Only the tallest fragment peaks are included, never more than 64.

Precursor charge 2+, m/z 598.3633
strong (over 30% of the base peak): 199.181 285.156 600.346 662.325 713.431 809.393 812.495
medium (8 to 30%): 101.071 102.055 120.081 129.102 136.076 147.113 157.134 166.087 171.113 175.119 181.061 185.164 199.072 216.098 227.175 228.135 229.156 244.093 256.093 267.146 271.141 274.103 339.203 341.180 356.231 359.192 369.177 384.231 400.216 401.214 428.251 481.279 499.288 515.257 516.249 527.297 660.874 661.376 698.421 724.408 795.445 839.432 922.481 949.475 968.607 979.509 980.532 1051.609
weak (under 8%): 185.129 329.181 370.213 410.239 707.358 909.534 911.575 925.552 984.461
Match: LNGVVLPTGGIR
Assignment confidence: 99%
Molecular formula: C53H94N16O15 | Calculated monoisotopic mass: 1194.7085 Da | Intensity explained: 29% | Cleavages seen: 6 of 11 | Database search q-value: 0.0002
Peak labels: 175.119 y1; 216.098 internal TGG; 228.135 b2; 267.146 b3-H2O; 271.141 internal NGV; 285.156 b3; 329.181 internal TGGI; 600.346 y6; 713.431 y7; 812.495 y8; 911.575 y9
Looks chimeric with: ESGLFFNPER [z=2] - 274.103 b3; 401.214 y3; 515.257 y4; 662.325 y5; 809.393 y6; 922.481 y7

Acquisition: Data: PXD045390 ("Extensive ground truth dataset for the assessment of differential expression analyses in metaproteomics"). The digest was prepared with trypsin. These are HCD spectra acquired on Orbitrap Exploris 480.